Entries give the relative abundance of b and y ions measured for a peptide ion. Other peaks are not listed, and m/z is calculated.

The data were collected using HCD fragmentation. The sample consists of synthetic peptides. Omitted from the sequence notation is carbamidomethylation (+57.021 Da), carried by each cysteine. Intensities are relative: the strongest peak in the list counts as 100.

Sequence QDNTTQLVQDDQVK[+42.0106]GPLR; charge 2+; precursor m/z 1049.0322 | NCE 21
175.119 8 y1
385.256 13 y3
442.277 75 y4
459.183 9 b4
560.231 4 b5
612.383 34 y5
688.290 16 b6
711.451 12 y6
801.374 13 b7
839.510 10 y7
900.442 28 b8
927.489 11 y16++
954.537 17 y8
1028.501 10 b9
1069.564 32 y9
1143.528 8 b10
1197.622 100 y10
1258.555 3 b11
1296.691 47 y11
1386.613 8 b12
1409.775 32 y12
1485.682 9 b13
1537.833 13 y13
1655.787 15 b14

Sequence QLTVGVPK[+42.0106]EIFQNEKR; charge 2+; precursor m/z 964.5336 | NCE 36
175.119 11 y1
242.150 14 b2
303.214 9 y2
343.198 9 b3
499.287 2 b5
546.299 3 y4
665.859 9 y10++
674.358 3 y5
821.426 10 y6
934.510 8 y7
1063.553 9 y8
1233.659 4 y9
1330.711 100 y10
1429.780 4 y11
1486.801 22 y12
1585.870 4 y13
1686.917 3 y14

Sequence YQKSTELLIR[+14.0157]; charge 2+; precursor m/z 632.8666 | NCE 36
189.135 53 y1
292.129 20 b2
302.219 8 y2
415.303 9 y3
487.306 11 y8++
507.256 2 b4
528.387 16 y4
657.429 15 y5
758.477 31 y6
845.509 100 y7
973.604 75 y8
1101.663 1 y9

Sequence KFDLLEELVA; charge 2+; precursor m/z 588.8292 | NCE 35
189.123 48 y2
276.171 1 b2
302.207 1 y3
309.186 1 b5++
373.708 6 b6++
391.198 5 b3
438.229 9 b7++
504.282 10 b4
617.366 22 b5
746.408 25 b6
875.451 100 b7
988.535 75 b8
1087.603 2 b9

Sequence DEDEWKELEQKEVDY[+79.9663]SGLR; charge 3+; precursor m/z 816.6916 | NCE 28
175.119 39 y1
245.077 57 b2
360.104 19 b3
489.146 44 b4
573.763 42 y9++
637.792 18 y10++
675.286 54 y5
702.314 11 y11++
758.856 39 y12++
780.347 51 b12++
790.313 83 y6
823.377 39 y13++
887.425 100 y14++
889.382 86 y7
980.464 66 y15++
1018.424 81 y8
1102.499 42 y17++
1146.519 20 y9
1174.490 36 b9
1302.548 35 b10

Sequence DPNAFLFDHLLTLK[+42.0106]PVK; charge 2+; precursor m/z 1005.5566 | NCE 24
147.113 2 y1
343.234 33 y3
398.167 7 b4
513.340 14 y4
545.235 13 b5
626.424 2 y5
658.320 10 b6
727.471 8 y6
805.388 4 b7
806.977 7 y13++
834.443 3 b14++
840.555 2 y7
842.495 3 y14++
899.517 13 y15++
948.043 100 y16++
953.639 3 y8
1090.698 9 y9
1205.725 8 y10
1283.642 7 b11
1352.794 15 y11
1384.690 2 b12
1465.878 10 y12
1497.774 3 b13
1612.946 7 y13
1667.879 20 b14

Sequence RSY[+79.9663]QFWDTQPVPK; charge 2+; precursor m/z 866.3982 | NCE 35
147.113 17 y1
244.166 100 y2
440.287 8 y4
474.692 2 b6++
532.205 2 b7++
582.729 10 b8++
615.229 12 b4
762.297 30 b5
948.376 21 b6
1063.403 39 b7
1164.451 7 b8
1292.510 18 b9
1488.656 7 y11

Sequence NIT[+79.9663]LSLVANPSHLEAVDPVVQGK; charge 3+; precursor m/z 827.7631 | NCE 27
147.113 3 y1
204.134 6 y2
228.134 20 b2
332.193 8 y3
409.148 18 b3
431.261 5 y4
522.232 8 b4
609.264 7 b5
627.382 36 y6
689.870 4 y13++
738.396 28 y14++
742.409 12 y7
785.387 4 b14++
821.417 9 b7
830.936 52 y16++
841.478 6 y8
880.471 40 y17++
912.515 7 y9
937.013 32 y18++
980.529 100 y19++
1006.497 4 b9
1037.071 23 y20++
1041.557 9 y10
1127.578 22 y21++
1154.642 7 y11

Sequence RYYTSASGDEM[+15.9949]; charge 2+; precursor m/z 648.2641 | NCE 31
166.053 100 y1
295.096 17 y2
320.172 4 b2
410.123 6 y3
483.235 14 b3
554.176 15 y5
584.283 19 b4
625.213 6 y6
671.315 15 b5
712.245 3 y7
742.352 48 b6
813.293 3 y8
829.384 34 b7
886.405 19 b8
1001.432 66 b9
1130.475 60 b10

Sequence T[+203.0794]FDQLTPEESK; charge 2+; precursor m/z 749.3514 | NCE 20
147.113 2 y1
234.145 10 y2
363.187 2 y3
523.754 11 y9++
589.283 100 y5
597.288 6 y10++
690.330 69 y6
803.415 24 y7
808.372 2 b5
931.473 15 y8
1046.500 63 y9

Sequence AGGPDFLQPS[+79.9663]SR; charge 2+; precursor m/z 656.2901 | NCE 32
129.066 12 b2
175.119 46 y1
186.087 9 b3
398.167 23 b5
526.202 100 y4
545.235 28 b6
563.750 9 y9++
658.320 41 b7
767.345 37 y6
786.378 29 b8
914.413 19 y7
1029.440 10 y8

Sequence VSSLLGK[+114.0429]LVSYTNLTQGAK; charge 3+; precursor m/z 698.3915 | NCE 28
147.113 10 y1
187.108 26 b2
218.150 4 y2
274.140 7 b3
275.171 13 y3
387.224 16 b4
403.230 8 y4
416.730 2 y8++
456.779 3 b8++
498.261 6 y9++
500.308 16 b5
504.278 33 y5
506.313 3 b9++
541.777 3 y10++
549.830 2 b10++
591.312 4 y11++
617.362 22 y6
731.405 43 y7
768.923 12 y13++
795.448 2 b14++
797.433 68 y14++
799.467 9 b7
832.452 59 y8
845.972 3 b15++
853.975 42 y15++
910.517 12 y16++
912.551 26 b8
954.033 35 y17++
995.516 40 y9
997.549 26 y18++
1011.620 13 b9
1082.548 100 y10
1098.652 6 b10
1181.616 34 y11
1294.700 22 y12

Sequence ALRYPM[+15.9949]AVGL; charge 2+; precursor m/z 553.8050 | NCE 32
132.102 21 y1
185.128 33 b2
189.123 52 y2
288.192 5 y3
301.176 22 b5++
341.230 16 b3
374.694 80 b6++
410.213 55 b7++
459.747 7 b8++
488.258 6 b9++
603.317 3 y6
748.381 40 b6
819.418 100 b7
918.487 31 b8
922.482 29 y8
975.508 19 b9